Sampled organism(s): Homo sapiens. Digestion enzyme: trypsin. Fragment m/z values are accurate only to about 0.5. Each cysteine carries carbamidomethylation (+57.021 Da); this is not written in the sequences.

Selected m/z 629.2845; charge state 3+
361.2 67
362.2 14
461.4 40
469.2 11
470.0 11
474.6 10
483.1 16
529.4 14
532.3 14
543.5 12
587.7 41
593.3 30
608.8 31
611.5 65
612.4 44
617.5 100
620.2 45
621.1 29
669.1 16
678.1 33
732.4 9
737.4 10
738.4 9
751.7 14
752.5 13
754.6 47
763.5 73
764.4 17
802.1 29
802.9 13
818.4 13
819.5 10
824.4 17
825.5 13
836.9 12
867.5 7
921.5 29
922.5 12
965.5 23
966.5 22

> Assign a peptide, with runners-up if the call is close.
* GPETM[Oxidation]ASKFPSSSSDWR, 99%

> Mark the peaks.
b15(2+) = 763.5, y2 = 361.2, b15-18(2+) = 754.6, y8(2+) = 461.4, y12(2+) = 678.1, y8 = 921.5, y14(2+) = 802.1, b9 = 965.5, y7 = 824.4, y13(2+) = 751.7, y2 iso1 = 362.2, b8 = 818.4, y8 iso1 = 922.5, y6 = 737.4

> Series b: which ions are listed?
b8, b9 and b15.

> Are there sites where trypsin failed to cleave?
The enzyme failed to cut after K8, giving a count of 1.